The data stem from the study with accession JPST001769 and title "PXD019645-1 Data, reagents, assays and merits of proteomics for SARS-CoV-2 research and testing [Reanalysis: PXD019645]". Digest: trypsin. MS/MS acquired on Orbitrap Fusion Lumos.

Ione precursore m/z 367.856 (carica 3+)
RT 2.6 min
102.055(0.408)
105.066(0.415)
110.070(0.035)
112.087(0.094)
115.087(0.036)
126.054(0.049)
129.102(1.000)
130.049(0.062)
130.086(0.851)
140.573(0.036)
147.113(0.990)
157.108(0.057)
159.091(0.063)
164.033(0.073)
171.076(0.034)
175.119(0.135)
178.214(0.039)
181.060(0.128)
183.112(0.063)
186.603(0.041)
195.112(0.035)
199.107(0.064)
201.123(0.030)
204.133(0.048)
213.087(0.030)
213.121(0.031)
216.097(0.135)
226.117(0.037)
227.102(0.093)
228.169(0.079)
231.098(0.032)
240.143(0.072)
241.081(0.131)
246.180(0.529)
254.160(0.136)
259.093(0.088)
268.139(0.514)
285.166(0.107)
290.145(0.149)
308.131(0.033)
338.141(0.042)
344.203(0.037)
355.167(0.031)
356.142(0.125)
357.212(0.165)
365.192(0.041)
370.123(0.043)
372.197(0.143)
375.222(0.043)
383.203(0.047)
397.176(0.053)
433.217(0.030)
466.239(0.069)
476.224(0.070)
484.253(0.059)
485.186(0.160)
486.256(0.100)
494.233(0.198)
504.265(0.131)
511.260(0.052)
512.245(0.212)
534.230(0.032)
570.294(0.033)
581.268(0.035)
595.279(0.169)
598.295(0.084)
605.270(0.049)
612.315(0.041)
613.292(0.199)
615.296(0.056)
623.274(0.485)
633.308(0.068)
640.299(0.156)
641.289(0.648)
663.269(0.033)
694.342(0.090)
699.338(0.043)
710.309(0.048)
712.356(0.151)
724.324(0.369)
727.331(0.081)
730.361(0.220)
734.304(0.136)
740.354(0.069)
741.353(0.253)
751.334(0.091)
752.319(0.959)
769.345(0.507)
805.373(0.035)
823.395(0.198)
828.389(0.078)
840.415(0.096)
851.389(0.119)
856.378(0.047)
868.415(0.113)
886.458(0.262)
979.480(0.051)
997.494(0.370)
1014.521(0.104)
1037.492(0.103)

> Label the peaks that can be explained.
y1 +K at 147.113; y2 +V at 246.180; y3 +E at 375.222; y4 +E at 504.265; y5 +E at 633.308; y6 +P at 730.361; y7 +R at 886.458; y8 +Q at 1014.521; b2 +SQ at 216.097; b3 +R at 372.197; b3²⁺ at 186.603; b5 +PE at 598.295; b6 +E at 727.331; b7 +E at 856.378; y1-H2O at 129.102; y1-NH3 at 130.086; y2-H2O at 228.169; y3-H2O at 357.212; y4-H2O at 486.256; y5-H2O at 615.296; y6-H2O at 712.356; y8-NH3 at 997.494; b5-NH3 at 581.268; b6-NH3 at 710.309; a3 at 344.203; a5 at 570.294; a6 at 699.338; a7 at 828.389; internal PEE at 356.142; internal RPE-H2O at 365.192; internal RPE at 383.203; internal PEEE at 485.186; internal QRPE at 511.260; internal RPEE at 512.245; imm(E) at 102.055; imm(R-NH3) at 112.087

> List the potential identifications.
- SQRPEEEVK (99%)

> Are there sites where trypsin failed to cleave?
None.

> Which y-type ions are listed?
y1, y2, y3, y4, y5, y6, y7 and y8.